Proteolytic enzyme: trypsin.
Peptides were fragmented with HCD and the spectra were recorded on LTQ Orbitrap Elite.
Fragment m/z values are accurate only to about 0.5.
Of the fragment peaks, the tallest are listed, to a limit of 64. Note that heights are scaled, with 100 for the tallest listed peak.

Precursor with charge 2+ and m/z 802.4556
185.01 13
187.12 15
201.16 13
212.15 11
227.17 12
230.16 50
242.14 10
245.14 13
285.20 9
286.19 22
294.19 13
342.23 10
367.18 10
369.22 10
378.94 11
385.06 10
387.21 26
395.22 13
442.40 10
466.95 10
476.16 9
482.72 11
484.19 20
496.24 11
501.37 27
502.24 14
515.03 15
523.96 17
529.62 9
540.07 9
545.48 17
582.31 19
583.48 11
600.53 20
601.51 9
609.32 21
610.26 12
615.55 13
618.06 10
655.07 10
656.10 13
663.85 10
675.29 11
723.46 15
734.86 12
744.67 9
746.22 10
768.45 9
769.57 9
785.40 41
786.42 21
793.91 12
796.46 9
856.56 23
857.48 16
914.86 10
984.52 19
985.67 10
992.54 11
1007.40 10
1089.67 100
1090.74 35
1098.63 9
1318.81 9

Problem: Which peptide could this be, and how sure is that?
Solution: DAVTKPGVITNITFK (prob. 0.99)

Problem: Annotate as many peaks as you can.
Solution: y10 at 1089.67, y10 isotope at 1090.74, b4 at 387.21, b3 at 286.19, y10(2+) at 545.48, b2 at 187.12, y6 at 723.46, y2 at 294.19, y3 at 395.22, y9 at 992.54, b4-H2O at 369.22, y12 at 1318.81, b8 at 768.45

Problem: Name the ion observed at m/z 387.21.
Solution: Ion: b4. m/z: 387.21. Corresponds to the first 4 residues (DAVT), charge 1+.

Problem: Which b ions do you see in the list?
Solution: b2, b3, b4 and b8.

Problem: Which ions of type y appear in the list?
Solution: y2, y3, y6, y9, y10 and y12.